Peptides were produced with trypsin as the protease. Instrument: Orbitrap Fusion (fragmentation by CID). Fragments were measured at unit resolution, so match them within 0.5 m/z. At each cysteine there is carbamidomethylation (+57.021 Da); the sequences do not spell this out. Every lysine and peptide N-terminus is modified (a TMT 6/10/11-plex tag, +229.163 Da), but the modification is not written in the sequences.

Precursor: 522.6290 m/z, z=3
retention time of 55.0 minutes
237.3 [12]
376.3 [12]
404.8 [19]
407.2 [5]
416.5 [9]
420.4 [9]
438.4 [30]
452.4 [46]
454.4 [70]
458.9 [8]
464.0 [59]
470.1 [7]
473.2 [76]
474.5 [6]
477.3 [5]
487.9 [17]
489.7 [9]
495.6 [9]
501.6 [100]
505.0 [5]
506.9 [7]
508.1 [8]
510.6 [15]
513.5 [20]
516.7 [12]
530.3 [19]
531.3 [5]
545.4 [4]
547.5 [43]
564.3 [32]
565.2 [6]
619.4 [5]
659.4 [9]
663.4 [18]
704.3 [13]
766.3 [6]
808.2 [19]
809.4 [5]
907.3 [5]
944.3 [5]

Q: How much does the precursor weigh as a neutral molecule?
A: It comes to 1564.865 Da, via (m/z − 1.00728) × 3.

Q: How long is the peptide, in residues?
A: Number of residues: 9.

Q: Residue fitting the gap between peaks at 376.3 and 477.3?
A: Gap of 101.0 observed, consistent with residue mass 101.0 for threonine (T).

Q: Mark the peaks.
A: y1+ (376.3); y2+ (477.3); y3+ (564.3); y4+ (663.4); y6++ (474.5); b3+ (619.4); b4+ (766.3); b5++ (452.4); b6++ (501.6); b7++ (545.4); prec-H2O+++ (516.7); y3+ iso1 (565.2)

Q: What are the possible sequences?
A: EIM(ox)FHVSTK
Conf.: 0.98
Alternatives: n/a

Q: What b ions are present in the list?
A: b3, b4, b5, b6 and b7.

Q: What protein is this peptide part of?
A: Rap1 GTPase-activating protein 1 (RAP1GAP, P47736), residues 263 to 271; number of other genes with the same peptide: 1.

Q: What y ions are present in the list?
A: y1, y2, y3, y4 and y6.